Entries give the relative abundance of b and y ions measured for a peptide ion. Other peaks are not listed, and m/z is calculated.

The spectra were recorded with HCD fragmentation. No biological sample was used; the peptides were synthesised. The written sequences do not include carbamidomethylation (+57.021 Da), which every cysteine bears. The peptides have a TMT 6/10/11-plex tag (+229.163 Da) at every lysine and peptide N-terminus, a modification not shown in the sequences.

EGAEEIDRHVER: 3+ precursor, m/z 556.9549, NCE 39
mz=175.119 int=1000 [y1] | mz=270.648 int=110 [y4^2] | mz=304.162 int=90 [y2] | mz=348.699 int=660 [y5^2] | mz=403.230 int=170 [y3] |
mz=406.212 int=30 [y6^2] | mz=416.234 int=80 [b2] | mz=462.754 int=310 [y7^2] | mz=487.271 int=190 [b3] | mz=527.275 int=210 [y8^2] |
mz=540.289 int=320 [y4] | mz=565.288 int=250 [b8^2] | mz=591.797 int=10 [y9^2] | mz=616.314 int=340 [b4] | mz=633.817 int=200 [b9^2] |
mz=655.826 int=170 [y11^2] | mz=683.352 int=130 [b10^2] | mz=696.390 int=40 [y5] | mz=745.357 int=330 [b5] | mz=747.873 int=360 [b11^2] |
mz=858.441 int=30 [b6] | mz=973.468 int=170 [b7]

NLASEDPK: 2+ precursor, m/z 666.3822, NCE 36
mz=344.213 int=120 [b1] | mz=376.276 int=60 [y1] | mz=457.297 int=100 [b2] | mz=473.328 int=1000 [y2] | mz=528.334 int=80 [b3] |
mz=588.355 int=20 [y3] | mz=615.366 int=20 [b4] | mz=744.409 int=60 [b5] | mz=804.430 int=60 [y5] | mz=859.436 int=650 [b6] |
mz=875.467 int=60 [y6]

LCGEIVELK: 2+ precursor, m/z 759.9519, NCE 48
mz=343.254 int=480 [b1] | mz=376.276 int=370 [y1] | mz=489.360 int=290 [y2] | mz=503.285 int=230 [b2] | mz=560.306 int=200 [b3] |
mz=618.402 int=160 [y3] | mz=689.349 int=1000 [b4] | mz=717.471 int=110 [y4] | mz=802.433 int=280 [b5] | mz=830.555 int=30 [y5] |
mz=901.501 int=130 [b6] | mz=1016.619 int=10 [y7] | mz=1030.544 int=80 [b7]

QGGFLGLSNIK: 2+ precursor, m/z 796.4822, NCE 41
mz=358.229 int=760 [b1] | mz=376.276 int=1000 [y1] | mz=415.250 int=320 [b2] | mz=472.272 int=600 [b3] | mz=489.360 int=330 [y2] |
mz=603.403 int=220 [y3] | mz=619.340 int=810 [b4] | mz=690.435 int=350 [y4] | mz=732.424 int=380 [b5] | mz=789.446 int=580 [b6] |
mz=803.519 int=80 [y5] | mz=860.540 int=240 [y6] | mz=902.530 int=200 [b7] | mz=973.624 int=90 [y7] | mz=989.562 int=110 [b8] |
mz=1103.605 int=210 [b9] | mz=1120.693 int=20 [y8] | mz=1177.714 int=20 [y9] | mz=1216.689 int=50 [b10] | mz=1234.736 int=90 [y10]

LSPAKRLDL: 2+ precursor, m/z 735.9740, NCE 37
mz=343.254 int=330 [b1] | mz=430.286 int=240 [b2] | mz=478.321 int=20 [b5^2] | mz=516.314 int=20 [y4] | mz=521.335 int=60 [y7^2] |
mz=556.371 int=160 [b6^2] | mz=564.851 int=60 [y8^2] | mz=598.376 int=30 [b4] | mz=612.913 int=50 [b7^2] | mz=670.427 int=1000 [b8^2] |
mz=873.572 int=20 [y5] | mz=944.609 int=10 [y6] | mz=1041.662 int=130 [y7] | mz=1128.694 int=200 [y8]

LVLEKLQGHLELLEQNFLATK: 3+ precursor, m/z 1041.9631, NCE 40
mz=343.254 int=620 [b1] | mz=376.276 int=580 [y1] | mz=442.323 int=360 [b2] | mz=477.323 int=500 [y2] | mz=521.357 int=180 [b5^2] |
mz=548.361 int=620 [y3] | mz=555.407 int=190 [b3] | mz=577.899 int=100 [b6^2] | mz=641.929 int=330 [b7^2] | mz=661.445 int=360 [y4] |
mz=670.439 int=270 [b8^2] | mz=684.449 int=250 [b4] | mz=738.969 int=970 [b9^2] | mz=795.511 int=420 [b10^2] | mz=808.513 int=210 [y5] |
mz=860.032 int=1000 [b11^2] | mz=916.574 int=360 [b12^2] | mz=922.556 int=260 [y6] | mz=973.116 int=140 [b13^2] | mz=1037.637 int=90 [b14^2] |
mz=1050.615 int=180 [y7] | mz=1101.667 int=30 [b15^2] | mz=1154.791 int=110 [b6] | mz=1158.688 int=100 [b16^2] | mz=1179.657 int=170 [y8] |
mz=1282.850 int=140 [b7] | mz=1292.741 int=150 [y9] | mz=1339.871 int=90 [b8] | mz=1405.825 int=60 [y10] | mz=1534.868 int=40 [y11]

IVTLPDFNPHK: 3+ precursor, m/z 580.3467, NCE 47
mz=257.171 int=830 [y2^2] | mz=305.697 int=160 [y3^2] | mz=343.254 int=610 [b1] | mz=376.276 int=1000 [y1] | mz=442.323 int=450 [b2] |
mz=513.335 int=330 [y2] | mz=543.370 int=620 [b3] | mz=610.387 int=190 [y3] | mz=656.454 int=190 [b4] | mz=868.534 int=110 [b6]

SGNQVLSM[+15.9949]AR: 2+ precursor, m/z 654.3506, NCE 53
mz=175.119 int=930 [y1] | mz=246.156 int=450 [y2] | mz=297.157 int=30 [y5^2] | mz=317.202 int=310 [b1] | mz=374.224 int=370 [b2] |
mz=488.267 int=730 [b3] | mz=616.325 int=1000 [b4] | mz=715.394 int=260 [b5] | mz=828.478 int=60 [b6] | mz=915.510 int=20 [b7]